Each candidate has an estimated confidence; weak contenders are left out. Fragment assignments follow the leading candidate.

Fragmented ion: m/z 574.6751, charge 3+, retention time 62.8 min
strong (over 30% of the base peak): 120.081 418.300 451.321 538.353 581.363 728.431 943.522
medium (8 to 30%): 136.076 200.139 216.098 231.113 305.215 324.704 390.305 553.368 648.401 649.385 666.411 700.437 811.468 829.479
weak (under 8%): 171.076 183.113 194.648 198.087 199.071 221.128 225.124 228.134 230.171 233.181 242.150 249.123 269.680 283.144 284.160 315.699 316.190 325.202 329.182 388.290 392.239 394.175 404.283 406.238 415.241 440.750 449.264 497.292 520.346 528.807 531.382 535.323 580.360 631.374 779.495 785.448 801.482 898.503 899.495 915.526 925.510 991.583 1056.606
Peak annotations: y1 (451.321), y2 (538.353), y2++ (269.680), y3 (666.411), y4 (779.495), b1 (418.300), b2 (581.363), b3 (728.431), b4 (829.479), b5 (943.522), b6 (1056.606), y2-H2O (520.346), y3-H2O (648.401), y3-NH3 (649.385), y3-H2O++ (324.704), b4-H2O (811.468), b5-H2O (925.510), a1 (390.305), a2 (553.368), a3 (700.437), a4 (801.482), a5 (915.526), internal TN-H2O (198.087), internal NL-CO (200.139), internal TN (216.098), internal FT-CO (221.128), internal NL (228.134), internal FT-H2O (231.113), internal LQ (242.150), internal FT (249.123), internal TNL (329.182), immonium F (120.081), immonium Y (136.076), tag ion (305.215)
Rank 1: (+304.21)-LYFTNLQSK(+304.21)
Reliability: 0.99
Formula: C68[13C]14H130N14[15N]4O21
Calculated mass: 1721.0009 Da
Error: +1.5 ppm
Explained intensity: 87%
Backbone bonds with an ion: 8 of 8
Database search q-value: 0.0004
Source protein: Mechanosensitive cation channel TMEM63B (TMEM63B, Q5T3F8)
Position in protein: 296-304
Species: Homo sapiens
Neutral mass: 1721.003 Da

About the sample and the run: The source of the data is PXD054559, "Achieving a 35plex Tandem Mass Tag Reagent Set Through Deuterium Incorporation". Sample species: Homo sapiens. The sample: material: cells. The digesting enzyme was trypsin. Fragmentation type: HCD.